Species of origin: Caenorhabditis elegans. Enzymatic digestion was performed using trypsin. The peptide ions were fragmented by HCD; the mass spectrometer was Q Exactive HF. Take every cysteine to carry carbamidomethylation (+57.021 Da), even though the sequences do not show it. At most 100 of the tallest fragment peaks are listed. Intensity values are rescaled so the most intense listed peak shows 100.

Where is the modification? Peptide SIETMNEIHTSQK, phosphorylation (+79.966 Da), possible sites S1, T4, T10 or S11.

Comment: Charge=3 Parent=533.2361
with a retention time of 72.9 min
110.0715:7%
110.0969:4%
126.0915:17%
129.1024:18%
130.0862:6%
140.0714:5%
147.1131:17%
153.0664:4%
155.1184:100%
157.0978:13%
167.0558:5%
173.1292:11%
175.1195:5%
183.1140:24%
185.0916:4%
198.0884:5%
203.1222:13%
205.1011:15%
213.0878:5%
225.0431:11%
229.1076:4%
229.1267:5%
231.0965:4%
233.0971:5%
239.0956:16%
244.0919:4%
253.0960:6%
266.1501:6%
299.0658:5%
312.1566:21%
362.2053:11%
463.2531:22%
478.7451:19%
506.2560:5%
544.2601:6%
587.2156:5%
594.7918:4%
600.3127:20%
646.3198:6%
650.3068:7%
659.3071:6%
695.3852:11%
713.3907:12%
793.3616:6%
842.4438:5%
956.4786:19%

y(10)^2 at 594.7918 and y(11)^2 at 659.3071 can be explained by S1 but not by T4. Evidence: y(4) at 463.2531, y(5) at 600.3127 and y(8) at 956.4786. Fits S1. Does not fit T10. Fits S1, not S11: y(4) at 463.2531, y(5) at 600.3127 and y(8) at 956.4786. The site is S1, and the peptide is written S(ph)IETMNEIHTSQK.

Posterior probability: 99%
Ion assignments: 110.0715 is imm. H | 129.1024 is y(1)-H2O | 130.0862 is y(1)-NH3 | 147.1131 is y(1) | 183.1140 is b(2)-H3PO4 | 205.1011 is int(TM-CO) | 213.0878 is int(ET-H2O) | 231.0965 is int(ET) | 233.0971 is int(TM) | 244.0919 is int(NE) | 253.0960 is a(2) | 312.1566 is b(3)-H3PO4 | 362.2053 is y(3) | 463.2531 is y(4) | 478.7451 is y(8)^2 | 544.2601 is y(9)^2 | 594.7918 is y(10)^2 | 600.3127 is y(5) | 650.3068 is y(11)-H2O^2 | 659.3071 is y(11)^2 | 695.3852 is y(6)-H2O | 713.3907 is y(6) | 842.4438 is y(7) | 956.4786 is y(8)